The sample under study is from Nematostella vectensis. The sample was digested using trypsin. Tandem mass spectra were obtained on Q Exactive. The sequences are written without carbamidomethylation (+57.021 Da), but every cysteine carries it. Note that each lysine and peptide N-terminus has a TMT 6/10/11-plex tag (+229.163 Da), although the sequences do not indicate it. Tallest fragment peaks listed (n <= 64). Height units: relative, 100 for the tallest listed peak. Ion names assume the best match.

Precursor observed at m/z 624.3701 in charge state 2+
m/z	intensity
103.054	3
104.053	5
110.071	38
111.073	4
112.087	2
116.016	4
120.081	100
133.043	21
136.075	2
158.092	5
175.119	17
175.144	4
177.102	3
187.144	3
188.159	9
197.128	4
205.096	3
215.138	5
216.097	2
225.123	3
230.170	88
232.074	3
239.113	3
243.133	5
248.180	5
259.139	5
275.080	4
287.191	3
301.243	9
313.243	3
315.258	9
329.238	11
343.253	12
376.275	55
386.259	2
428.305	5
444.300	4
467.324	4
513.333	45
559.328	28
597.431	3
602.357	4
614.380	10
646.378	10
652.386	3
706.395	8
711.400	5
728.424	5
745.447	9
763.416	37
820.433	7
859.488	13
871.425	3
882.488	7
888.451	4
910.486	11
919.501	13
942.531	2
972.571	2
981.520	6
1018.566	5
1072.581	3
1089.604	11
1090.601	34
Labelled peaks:
175.12: y(1)
602.36: y(5)
820.43: y(7)
919.50: y(8)
329.24: b(1)
428.31: b(2)
646.38: b(4)
745.45: b(5)
859.49: b(6)
972.57: b(7)
158.09: y(1)-17
259.14: y(2)-17
301.24: a(1)
104.05: immonium M
112.09: immonium R-17
230.17: whole tag
Proposed peptide: VVSMVNLTR
Posterior probability: 0.99
Calculated monoisotopic mass: 1246.7270 Da
Error: -1.1 ppm
Matched intensity: 27%
Cleavages seen: 7 of 8
Protein match: Uncharacterized protein (NEMVEDRAFT_v1g211581, A7SFR8)
Residues: 299-307
Species: Nematostella vectensis
Residues whose order the peaks leave open: S3-M4